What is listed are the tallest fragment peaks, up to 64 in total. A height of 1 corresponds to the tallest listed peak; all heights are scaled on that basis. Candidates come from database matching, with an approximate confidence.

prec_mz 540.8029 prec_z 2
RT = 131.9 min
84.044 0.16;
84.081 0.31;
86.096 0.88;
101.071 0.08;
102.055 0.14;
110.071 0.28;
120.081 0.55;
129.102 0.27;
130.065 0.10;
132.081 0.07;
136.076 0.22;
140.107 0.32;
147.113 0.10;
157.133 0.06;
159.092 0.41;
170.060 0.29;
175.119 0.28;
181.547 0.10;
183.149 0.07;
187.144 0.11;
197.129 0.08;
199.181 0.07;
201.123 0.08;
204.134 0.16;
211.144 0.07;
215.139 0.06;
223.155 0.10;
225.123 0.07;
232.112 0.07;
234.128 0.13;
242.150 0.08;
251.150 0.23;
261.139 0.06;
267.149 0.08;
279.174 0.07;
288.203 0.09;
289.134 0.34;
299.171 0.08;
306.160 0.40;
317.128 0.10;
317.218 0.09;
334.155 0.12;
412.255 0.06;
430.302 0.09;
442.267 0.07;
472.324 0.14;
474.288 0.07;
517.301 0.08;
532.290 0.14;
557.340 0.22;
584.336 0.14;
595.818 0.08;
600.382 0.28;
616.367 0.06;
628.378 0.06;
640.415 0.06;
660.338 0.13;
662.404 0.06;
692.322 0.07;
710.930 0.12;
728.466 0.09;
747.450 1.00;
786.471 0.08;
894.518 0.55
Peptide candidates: {"WFFQK[Propionyl]LR": "90%"}
Bonds covered: 6 of 6
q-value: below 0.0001
Protein match: Large ribosomal subunit protein eL27 (RPL27, P61353)
Taxon: Homo sapiens
Neutral mass: 1079.591 Da
Order not shown by the fragments: none
Matched peaks:
- y5+, 747.450
- imm. L/I, 86.096
- y6+, 894.518
- imm. F, 120.081
- imm. W, 159.092
- a2+, 306.160
- y4+, 600.382
- y1+, 175.119
- imm. Q-NH3, 84.044
- y3+, 472.324
- precursor-NH3++, 532.290
- b2+, 334.155
- y2+, 288.203
- imm. Q, 101.071

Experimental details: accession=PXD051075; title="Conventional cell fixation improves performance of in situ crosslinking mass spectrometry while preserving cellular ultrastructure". Species in the dataset: Escherichia coli and Homo sapiens. Sample conditions: strain: A549; material: cells; treatment: no fixation; dose: 1 mM labeling reagent; time: 30 min labeling; medium: Ham's F-12K with 10% FBS. Cleaved with trypsin. Fragmentation by HCD; spectra measured on Orbitrap Eclipse.